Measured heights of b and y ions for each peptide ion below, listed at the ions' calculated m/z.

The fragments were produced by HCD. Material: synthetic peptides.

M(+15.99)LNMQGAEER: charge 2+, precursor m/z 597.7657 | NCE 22
175.119 9 y1
261.127 54 b2
304.162 16 y2
375.170 24 b3
433.204 18 y3
467.706 10 y8 2+
504.241 4 y4
506.210 28 b4
561.263 72 y5
634.269 23 b5
689.321 47 y6
762.327 4 b7
820.362 47 y7
934.405 100 y8
1047.489 4 y9

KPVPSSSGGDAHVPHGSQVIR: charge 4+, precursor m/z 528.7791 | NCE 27
175.119 11 y1
226.155 10 b2
288.203 6 y2
325.223 26 b3
377.212 8 y10 3+
387.271 3 y3
398.725 4 y7 2+
400.891 26 y11 3+
447.251 16 y8 2+
456.725 5 b10 2+
458.241 12 y13 3+
477.248 26 y14 3+
485.244 16 b15 3+
504.251 10 b16 3+
506.259 26 y15 3+
509.308 6 b5
515.330 6 y4
535.269 6 y16 3+
564.280 6 y17 3+
565.315 14 y10 2+
596.340 14 b6
596.631 100 y18 3+
600.833 14 y11 2+
602.362 5 y5
629.654 22 y19 3+
658.347 7 y12 2+
658.833 7 b14 2+
659.383 24 y6
662.005 18 y20 3+
683.372 7 b7
686.858 11 y13 2+
715.368 36 y14 2+
727.363 8 b15 2+
758.884 14 y15 2+
802.400 8 y16 2+
845.916 7 y17 2+
893.495 26 y8
894.443 24 y18 2+
912.442 12 b10
983.479 5 b11

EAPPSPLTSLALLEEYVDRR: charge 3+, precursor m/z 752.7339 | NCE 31
166.114 40 y2 2+
175.119 6 y1
201.087 11 b2
298.140 2 b3
331.220 15 y2
354.693 3 y5 2+
419.214 3 y6 2+
446.247 1 y3
596.820 1 y9 2+
632.338 3 y10 2+
688.880 2 y11 2+
708.379 2 y5
732.396 7 y12 2+
782.920 17 y13 2+
837.421 1 y6
839.462 10 y14 2+
887.989 84 y15 2+
931.505 35 y16 2+
966.464 1 y7
980.031 100 y17 2+
1028.557 22 y18 2+

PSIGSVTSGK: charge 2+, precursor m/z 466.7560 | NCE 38
147.113 51 y1
185.092 92 b2
204.134 39 y2
291.166 62 y3
355.198 10 b4
392.214 67 y4
491.282 16 y5
578.314 18 y6
635.336 100 y7
748.420 42 y8
835.452 63 y9

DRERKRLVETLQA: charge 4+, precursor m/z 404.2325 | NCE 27
218.114 1 y2
394.895 7 b9 3+
428.577 69 b10 3+
466.272 100 b11 3+
500.299 4 y12 3+
508.958 34 b12 3+
591.839 3 b9 2+
642.363 10 b10 2+
698.905 9 b11 2+

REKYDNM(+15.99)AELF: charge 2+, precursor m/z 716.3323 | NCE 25
166.086 7 y1
279.170 17 y2
286.151 5 b2
408.213 2 y3
414.246 4 b3
477.211 3 b7 2+
479.250 1 y4
512.729 9 b8 2+
577.251 94 b9 2+
626.285 1 y5
633.793 100 b10 2+
692.336 13 b5
740.328 2 y6
806.379 4 b6
953.415 5 b7
1018.419 1 y8
1024.452 8 b8
1146.514 1 y9
1153.494 16 b9
1266.578 2 b10

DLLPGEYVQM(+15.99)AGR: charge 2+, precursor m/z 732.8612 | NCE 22
175.119 1 y1
229.118 13 b2
232.140 1 y2
303.178 1 y3
342.202 7 b3
439.255 1 b4
450.213 1 y4
513.737 1 y9 2+
562.264 100 y10 2+
578.271 2 y5
618.806 13 y11 2+
625.319 1 b6
677.340 2 y6
788.383 1 b7
840.403 3 y7
887.451 1 b8
969.446 1 y8
1015.509 1 b9
1026.467 2 y9
1123.520 27 y10
1162.545 1 b10
1233.582 1 b11
1236.604 1 y11
1290.604 1 b12

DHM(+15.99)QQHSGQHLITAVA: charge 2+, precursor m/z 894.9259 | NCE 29
189.123 4 y2
253.093 18 b2
400.129 8 b3
528.187 4 b4
601.741 93 b10 2+
656.246 7 b5
658.283 100 b11 2+
714.826 77 b12 2+
765.349 34 b13 2+
768.883 28 y14 2+
793.305 4 b6
800.868 72 b14 2+
837.412 12 y15 2+
850.402 55 b15 2+
1065.417 11 b9
1133.606 5 y11
1202.476 5 b10

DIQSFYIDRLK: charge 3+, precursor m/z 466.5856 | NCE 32
147.113 21 y1
208.653 2 y3 2+
229.118 29 b2
260.197 15 y2
266.166 2 y4 2+
322.708 7 y5 2+
357.177 5 b3
404.240 39 y6 2+
416.298 42 y3
444.209 2 b4
477.774 19 y7 2+
521.290 28 y8 2+
531.325 88 y4
585.319 19 y9 2+
644.409 100 y5
807.472 82 y6
954.541 40 y7
1041.573 16 y8

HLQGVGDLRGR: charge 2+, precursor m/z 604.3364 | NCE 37
175.119 21 y1
232.140 15 y2
251.150 100 b2
379.209 4 b3
436.230 4 b4
479.265 15 y9 2+
501.326 40 y4
535.299 6 b5
535.807 26 y10 2+
673.374 15 y6
707.347 12 b7
772.442 5 y7
829.464 19 y8
957.522 20 y9
976.532 5 b9
1070.607 10 y10

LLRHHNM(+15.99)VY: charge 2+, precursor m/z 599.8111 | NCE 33
182.081 4 y1
281.150 4 y2
329.201 5 b5 2+
383.277 16 b3
386.222 71 b6 2+
428.185 2 y3
459.740 100 b7 2+
509.274 28 b8 2+
520.335 19 b4
542.228 2 y4
543.269 2 y8 2+
657.394 33 b5
679.287 5 y5
771.437 13 b6
816.346 4 y6
918.473 3 b7
972.447 3 y7

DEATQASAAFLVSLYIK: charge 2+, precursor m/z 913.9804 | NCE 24
245.077 24 b2
260.197 34 y2
316.114 33 b3
417.162 21 b4
423.260 49 y3
536.344 24 y4
616.257 27 b6
623.376 35 y5
982.597 33 y8
1053.634 43 y9
1124.671 40 y10
1211.703 100 y11
1282.741 71 y12
1410.799 47 y13